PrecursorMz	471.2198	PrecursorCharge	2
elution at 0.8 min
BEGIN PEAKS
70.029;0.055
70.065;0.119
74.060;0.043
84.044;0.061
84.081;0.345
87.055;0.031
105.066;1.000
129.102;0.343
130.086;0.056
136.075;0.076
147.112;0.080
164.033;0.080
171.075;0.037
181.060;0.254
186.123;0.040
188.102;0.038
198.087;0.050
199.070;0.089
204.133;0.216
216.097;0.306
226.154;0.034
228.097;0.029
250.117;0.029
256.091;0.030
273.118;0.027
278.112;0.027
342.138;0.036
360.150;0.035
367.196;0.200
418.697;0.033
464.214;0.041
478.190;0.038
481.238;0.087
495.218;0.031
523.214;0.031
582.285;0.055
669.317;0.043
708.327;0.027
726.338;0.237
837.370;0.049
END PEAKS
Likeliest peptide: SQGSTNYGK
Certainty: 99%
Chemical formula: C38H60N12O16; Calculated monoisotopic mass: 940.4250 Da; Error: +0.0 ppm; Intensity explained: 62%; Cleavages seen: 7 of 8; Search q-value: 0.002; From protein: Heterogeneous nuclear ribonucleoprotein A/B (HNRNPAB, Q99729); Residues: 310-318; Organism: Homo sapiens; Stretches of unproven order: S1-Q2
Fragment ions: 74.060 -> Imm-T, 84.044 -> Imm-Q-NH3, 84.081 -> Imm-K-NH3, 87.055 -> Imm-N, 129.102 -> y1-H2O, 130.086 -> y1-NH3, 136.075 -> Imm-Y, 147.112 -> y1, 186.123 -> y2-H2O, 188.102 -> a2, 198.087 -> b2-H2O, 199.070 -> b2-NH3, 204.133 -> y2, 216.097 -> b2, 250.117 -> int NY-CO, 256.091 -> b3-NH3, 273.118 -> b3, 278.112 -> int NY, 342.138 -> b4-H2O, 360.150 -> b4, 367.196 -> y3, 418.697 -> y8-H2O++, 464.214 -> y4-NH3, 481.238 -> y4, 582.285 -> y5, 669.317 -> y6, 708.327 -> y7-H2O, 726.338 -> y7, 837.370 -> y8-NH3

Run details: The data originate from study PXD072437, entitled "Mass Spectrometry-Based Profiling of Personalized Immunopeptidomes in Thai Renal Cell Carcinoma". Organism: Homo sapiens. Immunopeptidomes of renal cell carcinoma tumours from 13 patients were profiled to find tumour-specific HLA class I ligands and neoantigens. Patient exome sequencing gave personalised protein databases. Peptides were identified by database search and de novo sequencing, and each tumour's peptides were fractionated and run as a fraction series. Sample conditions: material: kidney tumour tissue; clinical group: renal cell carcinoma; extract: HLA class I immunopeptides (W6/32 immunoprecipitation); fraction: 3. Note that the peptides were measured with no protease digestion. Data were collected on Q Exactive HF.